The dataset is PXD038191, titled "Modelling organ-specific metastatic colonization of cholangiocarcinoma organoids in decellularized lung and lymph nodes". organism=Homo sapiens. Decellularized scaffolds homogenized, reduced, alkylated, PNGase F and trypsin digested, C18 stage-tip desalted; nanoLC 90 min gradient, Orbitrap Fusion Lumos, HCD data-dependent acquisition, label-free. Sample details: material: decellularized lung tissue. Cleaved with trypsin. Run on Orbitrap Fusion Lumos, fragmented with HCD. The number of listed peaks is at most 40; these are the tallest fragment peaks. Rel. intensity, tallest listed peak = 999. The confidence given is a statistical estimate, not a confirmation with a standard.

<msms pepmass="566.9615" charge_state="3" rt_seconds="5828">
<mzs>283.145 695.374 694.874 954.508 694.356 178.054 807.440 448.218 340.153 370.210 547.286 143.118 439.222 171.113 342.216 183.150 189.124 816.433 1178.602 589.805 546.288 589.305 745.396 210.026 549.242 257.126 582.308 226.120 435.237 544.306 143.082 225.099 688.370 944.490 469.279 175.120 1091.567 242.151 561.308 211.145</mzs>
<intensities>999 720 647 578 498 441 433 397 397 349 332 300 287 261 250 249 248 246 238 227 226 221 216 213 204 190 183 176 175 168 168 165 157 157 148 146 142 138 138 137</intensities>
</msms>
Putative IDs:
#1 YFPLSHFLFVSGER - 99%
Share of listed intensity explained: 56%
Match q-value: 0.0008
From protein: Heparan sulfate glucosamine 3-O-sulfotransferase 6 (HS3ST6, Q96QI5)
Location: 238-251
Organism: Homo sapiens
Measured neutral mass: 1697.863 Da
Peaks accounted for:
y1 175.120
y4 448.218
y5 547.286
y6 694.356
y7 807.440
y8 954.508
y9 1091.567
y9(2+) 546.288
y10 1178.602
y10(2+) 589.805
y12(2+) 694.874
a2 283.145
int(PL-28) 183.150
int(PL) 211.145
int(SH) 225.099
int(PLSH) 435.237
int(PLSHF) 582.308
y12(2+) M+1 695.374